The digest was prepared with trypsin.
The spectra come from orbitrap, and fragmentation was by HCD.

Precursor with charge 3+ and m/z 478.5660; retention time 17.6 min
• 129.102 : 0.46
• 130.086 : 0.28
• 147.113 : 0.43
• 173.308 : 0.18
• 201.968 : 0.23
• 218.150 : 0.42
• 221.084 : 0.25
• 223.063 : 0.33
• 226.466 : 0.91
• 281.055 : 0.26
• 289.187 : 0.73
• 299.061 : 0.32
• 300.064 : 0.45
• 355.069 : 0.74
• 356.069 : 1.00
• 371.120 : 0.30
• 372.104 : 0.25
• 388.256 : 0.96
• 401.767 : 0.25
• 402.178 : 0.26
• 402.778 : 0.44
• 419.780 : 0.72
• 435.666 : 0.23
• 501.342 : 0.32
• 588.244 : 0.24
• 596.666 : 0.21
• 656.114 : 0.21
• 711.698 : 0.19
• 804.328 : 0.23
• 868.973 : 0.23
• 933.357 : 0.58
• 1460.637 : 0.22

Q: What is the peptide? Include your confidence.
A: TYHGETDELVAAK, probability 0.99

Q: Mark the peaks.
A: y1-H2O 129.10, y1-NH3 130.09, y1 147.11, y2 218.15, y3 289.19, y4 388.26, b3 402.18, y5 501.34, b5 588.24, b7 804.33, b8 933.36

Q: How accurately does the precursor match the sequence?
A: Theoretical m/z 478.5684; mass error -5.1 ppm.